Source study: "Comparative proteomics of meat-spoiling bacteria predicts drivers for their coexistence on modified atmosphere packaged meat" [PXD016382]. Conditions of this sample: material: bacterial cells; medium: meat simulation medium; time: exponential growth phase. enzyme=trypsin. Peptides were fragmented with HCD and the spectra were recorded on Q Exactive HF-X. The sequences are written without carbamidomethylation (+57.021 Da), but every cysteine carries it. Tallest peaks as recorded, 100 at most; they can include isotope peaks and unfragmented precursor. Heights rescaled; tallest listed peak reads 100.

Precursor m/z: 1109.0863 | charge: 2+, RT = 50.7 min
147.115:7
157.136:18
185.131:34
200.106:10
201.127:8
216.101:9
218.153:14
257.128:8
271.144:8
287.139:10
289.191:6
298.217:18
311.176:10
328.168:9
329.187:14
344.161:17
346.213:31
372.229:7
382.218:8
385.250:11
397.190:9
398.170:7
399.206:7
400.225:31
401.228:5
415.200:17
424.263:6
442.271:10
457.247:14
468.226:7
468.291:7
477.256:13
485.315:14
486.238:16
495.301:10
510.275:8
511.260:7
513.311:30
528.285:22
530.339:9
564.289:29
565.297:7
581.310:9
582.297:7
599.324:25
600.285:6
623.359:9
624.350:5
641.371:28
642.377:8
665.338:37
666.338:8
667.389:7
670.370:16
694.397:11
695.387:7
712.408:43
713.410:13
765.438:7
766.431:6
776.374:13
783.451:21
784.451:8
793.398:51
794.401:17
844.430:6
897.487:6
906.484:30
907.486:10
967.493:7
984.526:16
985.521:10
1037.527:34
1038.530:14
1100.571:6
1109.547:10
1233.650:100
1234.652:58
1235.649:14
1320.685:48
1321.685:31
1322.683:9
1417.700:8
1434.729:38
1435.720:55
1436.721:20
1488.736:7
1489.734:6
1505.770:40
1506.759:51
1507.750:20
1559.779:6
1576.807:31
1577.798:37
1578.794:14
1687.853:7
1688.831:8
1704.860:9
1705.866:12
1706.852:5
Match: AILSGAQAANSPVMIQTSMGAAK (0.99)
Modifications: none; Elemental formula: C93H161N27O31S2; Theoretical neutral mass: 2216.1293 Da; Cleavages seen: 20 of 22; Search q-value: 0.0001; Measured neutral mass: 2216.158 Da; Order not fixed by the main ion series: A1-I2, P12-V13
Annotated peaks: 147.115 y1; 157.136 a2; 185.131 b2; 200.106 int AQ; 201.127 y2-NH3; 216.101 int SGA; 218.153 y2; 257.128 int GAQ; 271.144 int AQA; 289.191 y3; 298.217 b3; 328.168 int GAQA; 329.187 y4-NH3; 344.161 int SGAQ; 346.213 y4; 385.250 b4; 424.263 b5-H2O; 442.271 b5; 477.256 y5; 485.315 a6; 495.301 b6-H2O; 513.311 b6; 564.289 y6; 565.297 y6 M+1; 623.359 b7-H2O; 624.350 b7-NH3; 641.371 b7; 642.377 b7 M+1; 665.338 y7; 666.338 y7 M+1; 670.370 int PVMIQT; 694.397 b8-H2O; 695.387 b8-NH3; 712.408 b8; 713.410 b8 M+1; 765.438 b9-H2O; 776.374 y8-NH3; 783.451 b9; 784.451 b9 M+1; 793.398 y8; 794.401 y8 M+1; 844.430 y17-NH3²⁺; 897.487 b10; 906.484 y9; 907.486 y9 M+1; 967.493 b11-NH3; 984.526 b11; 985.521 b11 M+1; 1037.527 y10; 1038.530 y10 M+1; 1100.571 p-NH3²⁺; 1233.650 y12; 1234.652 y12 M+1; 1235.649 y12 M+2; 1320.685 y13; 1321.685 y13 M+1; 1322.683 y13 M+2; 1417.700 y14-NH3; 1434.729 y14; 1435.720 y14 M+1; 1436.721 y14 M+2; 1488.736 y15-NH3; 1489.734 y15-NH3 M+1; 1505.770 y15; 1559.779 y16-NH3; 1576.807 y16; 1577.798 y16 M+1; 1578.794 y16 M+2; 1687.853 y17-NH3; 1704.860 y17; 1705.866 y17 M+1